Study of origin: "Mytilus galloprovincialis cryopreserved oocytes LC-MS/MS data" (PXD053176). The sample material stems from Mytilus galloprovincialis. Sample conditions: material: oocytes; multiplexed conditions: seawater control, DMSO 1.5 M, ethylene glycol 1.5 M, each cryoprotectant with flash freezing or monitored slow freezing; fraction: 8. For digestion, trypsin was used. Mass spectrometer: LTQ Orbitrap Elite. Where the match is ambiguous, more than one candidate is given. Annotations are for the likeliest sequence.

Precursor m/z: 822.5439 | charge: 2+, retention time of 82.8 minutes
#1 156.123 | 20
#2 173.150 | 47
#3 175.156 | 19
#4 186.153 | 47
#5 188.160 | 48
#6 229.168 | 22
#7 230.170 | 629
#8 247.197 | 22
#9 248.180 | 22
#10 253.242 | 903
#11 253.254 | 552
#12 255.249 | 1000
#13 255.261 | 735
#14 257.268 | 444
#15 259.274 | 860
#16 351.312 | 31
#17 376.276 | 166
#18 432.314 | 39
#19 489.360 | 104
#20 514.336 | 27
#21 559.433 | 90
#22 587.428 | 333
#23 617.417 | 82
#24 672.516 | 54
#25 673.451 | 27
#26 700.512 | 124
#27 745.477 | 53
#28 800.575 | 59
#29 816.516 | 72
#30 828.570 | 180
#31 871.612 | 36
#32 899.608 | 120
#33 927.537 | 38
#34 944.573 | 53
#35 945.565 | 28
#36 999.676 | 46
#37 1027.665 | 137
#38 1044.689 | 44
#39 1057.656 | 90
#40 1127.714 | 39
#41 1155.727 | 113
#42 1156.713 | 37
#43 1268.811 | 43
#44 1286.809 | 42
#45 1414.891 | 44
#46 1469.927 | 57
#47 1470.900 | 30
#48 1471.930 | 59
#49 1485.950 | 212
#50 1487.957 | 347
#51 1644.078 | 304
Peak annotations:
376.276 → y1 +K[+229.1629]
489.360 → y2 +L
617.417 → y3 +Q
745.477 → y4 +Q
816.516 → y5 +A
944.573 → y6 +Q
1057.656 → y7 +L
587.428 → b1 +[+229.1629]-K[+229.1629]
700.512 → b2 +L
828.570 → b3 +Q
899.608 → b4 +A
1027.665 → b5 +Q
514.336 → b5²⁺
1155.727 → b6 +Q
1268.811 → b7 +L
559.433 → a1
672.516 → a2
800.575 → a3
871.612 → a4
999.676 → a5
1644.078 → prec
230.170 → intact tag
Proposed sequence: [+229.1629]-K[+229.1629]LQAQQLK[+229.1629] (secure)
Modifications: a TMT 6/10/11-plex tag on the N-terminus, a TMT 6/10/11-plex tag on K1 and a TMT 6/10/11-plex tag on K8
Precursor error: +1.8 ppm
Matched intensity: 33%
Cleavages seen: 7 of 7
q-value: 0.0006
Order taken from the database: none